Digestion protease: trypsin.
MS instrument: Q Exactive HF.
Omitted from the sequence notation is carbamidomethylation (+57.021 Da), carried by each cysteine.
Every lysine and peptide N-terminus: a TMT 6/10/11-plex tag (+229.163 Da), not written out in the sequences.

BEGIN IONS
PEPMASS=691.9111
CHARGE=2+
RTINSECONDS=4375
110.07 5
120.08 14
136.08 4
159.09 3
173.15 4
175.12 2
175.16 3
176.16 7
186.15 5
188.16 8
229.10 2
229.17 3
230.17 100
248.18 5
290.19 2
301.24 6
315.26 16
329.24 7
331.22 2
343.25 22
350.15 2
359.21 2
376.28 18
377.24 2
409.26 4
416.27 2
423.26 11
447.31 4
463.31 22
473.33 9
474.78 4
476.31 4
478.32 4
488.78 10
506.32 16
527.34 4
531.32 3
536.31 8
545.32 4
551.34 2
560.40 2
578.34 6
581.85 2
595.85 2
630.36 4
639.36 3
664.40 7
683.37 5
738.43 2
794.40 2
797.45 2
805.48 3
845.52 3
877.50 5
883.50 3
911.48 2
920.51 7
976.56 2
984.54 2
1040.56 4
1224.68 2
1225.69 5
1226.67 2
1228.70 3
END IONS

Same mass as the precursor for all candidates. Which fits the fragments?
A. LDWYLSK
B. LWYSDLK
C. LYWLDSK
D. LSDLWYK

(C)

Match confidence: almost certain
Ion assignments:
- 136.08: Imm-Y
- 159.09: Imm-W
- 230.17: whole tag
- 315.26: a1+
- 343.25: b1+
- 376.28: y1+
- 463.31: y2+
- 478.32: a2+
- 506.32: b2+
- 578.34: y3+
- 664.40: a3+
- 805.48: b4+
- 877.50: y5+
- 920.51: b5+
- 1040.56: y6+
Apparently also in the isolation window: EKEMITSLFCK, charge 3, m/z 691.73; its peaks: y2+ 536.31, y3+ 683.37, b3+ 845.52, y5+ 883.50, b4+ 976.56, y6+ 984.54